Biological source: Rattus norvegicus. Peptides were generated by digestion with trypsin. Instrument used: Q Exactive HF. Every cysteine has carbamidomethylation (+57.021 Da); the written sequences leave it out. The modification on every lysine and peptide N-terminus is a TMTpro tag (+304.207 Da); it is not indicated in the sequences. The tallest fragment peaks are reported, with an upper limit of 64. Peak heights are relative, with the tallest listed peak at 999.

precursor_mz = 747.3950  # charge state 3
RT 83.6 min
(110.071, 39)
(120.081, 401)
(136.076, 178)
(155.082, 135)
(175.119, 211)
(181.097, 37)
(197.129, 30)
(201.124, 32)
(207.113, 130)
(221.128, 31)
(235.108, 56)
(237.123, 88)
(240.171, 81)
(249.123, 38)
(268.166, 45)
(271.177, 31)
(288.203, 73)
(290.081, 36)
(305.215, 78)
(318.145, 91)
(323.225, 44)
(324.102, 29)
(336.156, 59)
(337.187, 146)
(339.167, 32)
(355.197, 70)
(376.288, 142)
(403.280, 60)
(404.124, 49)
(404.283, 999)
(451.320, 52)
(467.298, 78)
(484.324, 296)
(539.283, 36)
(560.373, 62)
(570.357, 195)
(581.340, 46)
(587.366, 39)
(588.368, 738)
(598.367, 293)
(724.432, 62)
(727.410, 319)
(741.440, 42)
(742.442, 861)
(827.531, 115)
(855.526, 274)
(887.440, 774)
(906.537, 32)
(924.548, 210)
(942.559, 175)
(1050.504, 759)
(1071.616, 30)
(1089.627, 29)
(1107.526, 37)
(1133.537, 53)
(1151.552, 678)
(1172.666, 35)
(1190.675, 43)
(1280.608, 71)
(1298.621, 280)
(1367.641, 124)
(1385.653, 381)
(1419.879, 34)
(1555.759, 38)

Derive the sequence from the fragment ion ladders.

Precursor record: m/z 747.3950 | charge 3+ | neutral mass 2239.163 Da.

The y ladder begins at 19.018 (water plus a proton) and is read from the C-terminus:
y1 175.119: +156.101 = R
y2 288.203: +113.084 = L/I
y4 484.324: +196.121 = a gap, perhaps P + V
y5 598.367: +114.043 = N
y6 727.410: +129.043 = E
y7 887.440: +160.030 = C(+57.02)
y8 1050.504: +163.064 = Y
y9 1151.552: +101.048 = T
y10 1298.621: +147.069 = F
y11 1385.653: +87.032 = S
y13 1555.759: +170.106 = a gap, perhaps A + V, or G + L/I
From the final y ion to the full peptide (MH+): 684.41 = a stretch that the mass alone does not identify

b series, N-terminal residue first, counted from a proton (1.007):
b1 404.283: +403.276 = V with the terminal +304.21
b3 588.368: +184.085 = a gap, perhaps P + S
b5 742.442: +154.074 = a gap, perhaps G + P
b6 855.526: +113.084 = L/I
b7 942.559: +87.033 = S
b8 1089.627: +147.068 = F
b9 1190.675: +101.048 = T

The complement of y 1555.759 lies 97.05 from b 588.368: P
The complement of y 1555.759 lies 57.02 from b 742.442: G

These singly charged ions give only part of the sequence: V<184.085>PGLSFTYCEN<196.121>LR. Leu and Ile weigh the same, so both are written L.

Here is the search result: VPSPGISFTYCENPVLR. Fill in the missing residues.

184.085 = PS (calculated 184.085)
196.121 = PV (calculated 196.121)
The whole peptide comes to 2239.163 Da, against 2239.163 measured.

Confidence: near certain, 99%
Matched peaks:
b1: 404.283
b5: 742.442
y7: 887.440
y8: 1050.504
b3: 588.368
y9: 1151.552
immonium F: 120.081
y11: 1385.653
y6: 727.410
y4: 484.324
y5: 598.367
y10: 1298.621
b6: 855.526
y1: 175.119
b7-H2O: 924.548
b3-H2O: 570.357
immonium Y: 136.076
b7: 942.559
a1: 376.288
int. PG: 155.082
int. SF-CO: 207.113
y11-H2O: 1367.641
a6: 827.531
int. SFT-H2O: 318.145
intact tag: 305.215
y4-NH3: 467.298
y2: 288.203
y10-H2O: 1280.608
int. SPGI: 355.197
b5-H2O: 724.432
a3: 560.373
int. SFT: 336.156
int. SF: 235.108
y9-H2O: 1133.537
int. CEN: 404.124
y5-NH3: 581.340
int. PGI: 268.166
b9: 1190.675
y13: 1555.759
int. FT: 249.123
int. CE: 290.081
int. PSPGIS: 539.283
b9-H2O: 1172.666
int. IS: 201.124
int. PSPG: 339.167
y2-NH3: 271.177
int. FT-CO: 221.128
b8-H2O: 1071.616
int. PV: 197.129
int. YC: 324.102
b8: 1089.627